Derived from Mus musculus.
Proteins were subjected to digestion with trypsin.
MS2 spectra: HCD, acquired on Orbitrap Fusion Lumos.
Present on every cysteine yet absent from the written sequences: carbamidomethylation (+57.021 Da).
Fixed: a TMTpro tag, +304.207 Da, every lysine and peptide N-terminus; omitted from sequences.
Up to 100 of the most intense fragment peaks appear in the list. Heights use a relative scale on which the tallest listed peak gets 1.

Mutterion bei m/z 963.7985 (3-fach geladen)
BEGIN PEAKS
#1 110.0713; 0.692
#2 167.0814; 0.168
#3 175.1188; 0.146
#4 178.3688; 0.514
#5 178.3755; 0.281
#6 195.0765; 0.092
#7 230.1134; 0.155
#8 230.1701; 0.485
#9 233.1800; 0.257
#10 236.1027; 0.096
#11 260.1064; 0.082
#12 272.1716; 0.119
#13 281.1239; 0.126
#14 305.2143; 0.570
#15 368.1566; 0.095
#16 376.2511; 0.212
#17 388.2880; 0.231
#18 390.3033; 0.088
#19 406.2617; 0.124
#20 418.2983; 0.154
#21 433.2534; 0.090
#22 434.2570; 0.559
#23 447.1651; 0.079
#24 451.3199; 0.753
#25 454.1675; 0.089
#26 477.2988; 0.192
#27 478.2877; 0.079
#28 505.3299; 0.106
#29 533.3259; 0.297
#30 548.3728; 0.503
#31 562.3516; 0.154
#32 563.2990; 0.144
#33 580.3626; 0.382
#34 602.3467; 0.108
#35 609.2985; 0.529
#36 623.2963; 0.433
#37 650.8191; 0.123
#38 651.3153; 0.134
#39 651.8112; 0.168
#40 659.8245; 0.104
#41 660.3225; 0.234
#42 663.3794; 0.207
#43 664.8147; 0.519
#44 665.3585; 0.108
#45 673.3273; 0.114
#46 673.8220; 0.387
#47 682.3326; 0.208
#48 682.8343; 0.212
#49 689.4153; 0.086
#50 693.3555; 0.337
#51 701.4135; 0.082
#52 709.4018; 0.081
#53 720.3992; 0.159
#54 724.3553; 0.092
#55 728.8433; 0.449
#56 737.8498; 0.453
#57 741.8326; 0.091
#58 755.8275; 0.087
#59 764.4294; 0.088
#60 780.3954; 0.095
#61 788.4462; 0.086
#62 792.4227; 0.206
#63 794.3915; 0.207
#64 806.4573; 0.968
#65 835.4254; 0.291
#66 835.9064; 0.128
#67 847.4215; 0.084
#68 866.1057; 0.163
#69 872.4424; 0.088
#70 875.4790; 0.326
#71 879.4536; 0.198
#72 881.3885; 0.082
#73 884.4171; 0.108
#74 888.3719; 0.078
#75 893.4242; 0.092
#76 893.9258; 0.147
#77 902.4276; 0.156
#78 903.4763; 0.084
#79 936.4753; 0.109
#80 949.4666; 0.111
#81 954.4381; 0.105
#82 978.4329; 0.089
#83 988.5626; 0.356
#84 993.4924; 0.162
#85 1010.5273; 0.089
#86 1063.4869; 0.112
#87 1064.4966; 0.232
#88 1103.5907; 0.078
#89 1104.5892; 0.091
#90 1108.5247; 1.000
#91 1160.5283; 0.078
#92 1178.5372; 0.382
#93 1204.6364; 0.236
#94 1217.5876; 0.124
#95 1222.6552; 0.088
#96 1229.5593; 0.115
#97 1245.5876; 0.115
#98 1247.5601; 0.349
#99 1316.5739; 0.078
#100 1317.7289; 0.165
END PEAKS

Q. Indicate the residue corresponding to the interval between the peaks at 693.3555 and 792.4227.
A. Measured gap 99.0672 versus residue mass 99.0684: a match to valine (V).

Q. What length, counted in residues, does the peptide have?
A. Residue count: 20.

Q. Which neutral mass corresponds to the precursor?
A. The neutral mass is 2888.374 Da, from (m/z − 1.00728) × 3.

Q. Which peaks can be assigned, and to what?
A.
  451.3199 y1 +K
  580.3626 y2 +E
  709.4018 y3 +E
  806.4573 y4 +P
  651.8112 y8++
  434.2570 b1 +E
  533.3259 b2 +V
  693.3555 b3 +C
  792.4227 b4 +V
  879.4536 b5 +S
  936.4753 b6 +G
  993.4924 b7 +G
  1108.5247 b8 +D
  1245.5876 b9 +H
  623.2963 b9++
  673.8220 b10++ +T
  737.8498 b11++ +Q
  794.3915 b12++ +L
  902.4276 b14++ +TD
  562.3516 y2-H2O
  788.4462 y4-H2O
  875.4790 y5-H3PO4
  988.5626 y6-H3PO4
  1103.5907 y7-H3PO4
  1204.6364 y8-H3PO4
  1317.7289 y9-H3PO4
  664.8147 b10-H2O++
  728.8433 b11-H2O++
  835.9064 b13-H2O++
  893.4242 b14-H2O++
  406.2617 a1
  505.3299 a2
  665.3585 a3
  764.4294 a4
  1217.5876 a9
  230.1134 internal TQ
  260.1064 internal VC
  110.0713 immonium H
  305.2143 cleaved tag
  893.9258 b14-H2O++ isotope
  1104.5892 y7-H3PO4 isotope

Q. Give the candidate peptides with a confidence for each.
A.
- EVCVSGGDHTQLTDLS[+79.9663]PEEK (prob. 99%)

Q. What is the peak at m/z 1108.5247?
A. The ion at m/z 1108.5247 is b8, corresponding to the first 8 residues (EVCVSGGD), charge 1+.

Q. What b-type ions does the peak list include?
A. b1, b2, b3, b4, b5, b6, b7, b8, b9, b10, b11, b12 and b14.